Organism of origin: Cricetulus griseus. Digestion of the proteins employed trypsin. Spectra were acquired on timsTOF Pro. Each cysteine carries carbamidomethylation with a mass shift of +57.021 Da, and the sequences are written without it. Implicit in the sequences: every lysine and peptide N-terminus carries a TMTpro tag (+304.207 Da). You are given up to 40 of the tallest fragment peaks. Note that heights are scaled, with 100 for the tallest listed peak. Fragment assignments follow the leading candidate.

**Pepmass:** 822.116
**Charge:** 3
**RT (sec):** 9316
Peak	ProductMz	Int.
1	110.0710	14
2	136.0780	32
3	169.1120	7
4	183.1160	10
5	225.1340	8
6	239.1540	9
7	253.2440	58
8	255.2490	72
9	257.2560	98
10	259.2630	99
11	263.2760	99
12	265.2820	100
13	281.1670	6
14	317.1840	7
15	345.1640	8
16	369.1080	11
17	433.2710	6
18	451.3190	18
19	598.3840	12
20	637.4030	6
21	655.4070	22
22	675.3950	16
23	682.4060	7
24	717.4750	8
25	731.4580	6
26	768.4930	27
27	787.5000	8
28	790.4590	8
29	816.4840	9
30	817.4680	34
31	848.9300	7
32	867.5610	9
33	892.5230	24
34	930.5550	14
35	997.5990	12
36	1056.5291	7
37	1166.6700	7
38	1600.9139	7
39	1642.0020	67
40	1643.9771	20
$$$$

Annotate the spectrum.
136.0780 [Imm-Y]; 433.2710 [b1+]; 451.3190 [y1+]; 598.3840 [y2+]; 655.4070 [y3+]; 675.3950 [b3+]; 768.4930 [y4+]; 817.4680 [b5+]; 867.5610 [y5+]; 930.5550 [b6+]

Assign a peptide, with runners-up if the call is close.
QELAAICYETNVLGFK 0.99

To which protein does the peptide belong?
Tubby-like protein (Tulp3, A0A8C2M6Q0), residues 320 to 335 (not unique: other genes encoding it, 1).

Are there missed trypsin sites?
None.